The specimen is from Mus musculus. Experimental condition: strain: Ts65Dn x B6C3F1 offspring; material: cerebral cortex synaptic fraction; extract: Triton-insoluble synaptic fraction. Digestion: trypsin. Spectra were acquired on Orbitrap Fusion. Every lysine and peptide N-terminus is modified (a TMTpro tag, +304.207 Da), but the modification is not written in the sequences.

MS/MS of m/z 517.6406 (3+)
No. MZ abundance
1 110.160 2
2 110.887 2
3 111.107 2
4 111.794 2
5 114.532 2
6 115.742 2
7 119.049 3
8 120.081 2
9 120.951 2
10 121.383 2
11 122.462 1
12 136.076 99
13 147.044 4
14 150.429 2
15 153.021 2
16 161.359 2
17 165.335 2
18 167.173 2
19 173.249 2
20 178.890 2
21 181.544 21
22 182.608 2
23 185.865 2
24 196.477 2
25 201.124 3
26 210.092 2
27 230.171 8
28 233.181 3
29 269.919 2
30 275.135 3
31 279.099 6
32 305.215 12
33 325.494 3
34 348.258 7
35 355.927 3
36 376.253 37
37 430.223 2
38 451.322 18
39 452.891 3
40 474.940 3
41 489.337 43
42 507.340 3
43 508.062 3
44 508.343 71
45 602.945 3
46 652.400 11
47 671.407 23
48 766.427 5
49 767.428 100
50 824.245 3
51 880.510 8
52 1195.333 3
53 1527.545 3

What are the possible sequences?
AIYDIYGK, 99%

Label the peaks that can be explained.
451.322: y1 | 508.343: y2 | 671.407: y3 | 376.253: b1 | 489.337: b2 | 652.400: b3 | 767.428: b4 | 880.510: b5 | 348.258: a1 | 279.099: internal-YD | 136.076: imm(Y) | 305.215: tag ion